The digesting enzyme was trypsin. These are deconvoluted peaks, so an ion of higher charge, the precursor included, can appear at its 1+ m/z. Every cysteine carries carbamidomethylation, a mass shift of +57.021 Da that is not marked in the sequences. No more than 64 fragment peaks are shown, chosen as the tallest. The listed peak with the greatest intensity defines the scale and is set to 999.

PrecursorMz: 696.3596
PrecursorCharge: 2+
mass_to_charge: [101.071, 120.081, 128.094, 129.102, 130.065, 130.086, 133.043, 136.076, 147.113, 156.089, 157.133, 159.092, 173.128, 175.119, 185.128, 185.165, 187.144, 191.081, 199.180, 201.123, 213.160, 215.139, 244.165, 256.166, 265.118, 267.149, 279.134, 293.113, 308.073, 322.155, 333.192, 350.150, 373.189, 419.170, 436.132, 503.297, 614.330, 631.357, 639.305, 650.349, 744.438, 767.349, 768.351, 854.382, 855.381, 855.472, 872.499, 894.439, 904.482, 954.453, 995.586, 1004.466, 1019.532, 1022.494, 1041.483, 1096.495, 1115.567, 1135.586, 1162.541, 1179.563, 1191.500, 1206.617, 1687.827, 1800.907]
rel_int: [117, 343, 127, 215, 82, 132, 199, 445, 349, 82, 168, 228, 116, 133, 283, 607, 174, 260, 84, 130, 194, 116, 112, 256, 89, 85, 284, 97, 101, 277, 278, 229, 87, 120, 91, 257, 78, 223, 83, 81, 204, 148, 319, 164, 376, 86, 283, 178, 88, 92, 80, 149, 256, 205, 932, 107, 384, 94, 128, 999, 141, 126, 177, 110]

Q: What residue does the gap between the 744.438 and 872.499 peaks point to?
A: Difference 128.061, in line with glutamine (Q) (residue mass 128.059).

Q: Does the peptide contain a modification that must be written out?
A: Yes, oxidation on M4.

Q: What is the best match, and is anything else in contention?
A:
- LVCM(+15.99)QIQGLWK: 0.99

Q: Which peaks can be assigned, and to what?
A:
m/z 147.113: y1
m/z 333.192: y2
m/z 503.297: y4
m/z 631.357: y5
m/z 744.438: y6
m/z 872.499: y7
m/z 1019.532: y8
m/z 1179.563: y9
m/z 213.160: b2
m/z 373.189: b3
m/z 129.102: y1-H2O
m/z 130.086: y1-NH3
m/z 614.330: y5-NH3
m/z 855.472: y7-NH3
m/z 1115.567: y9-CH4SO
m/z 1162.541: y9-NH3
m/z 185.165: a2
m/z 436.132: internal CM(+15.99)Q
m/z 101.071: imm Q
m/z 133.043: imm C(cam)
m/z 159.092: imm W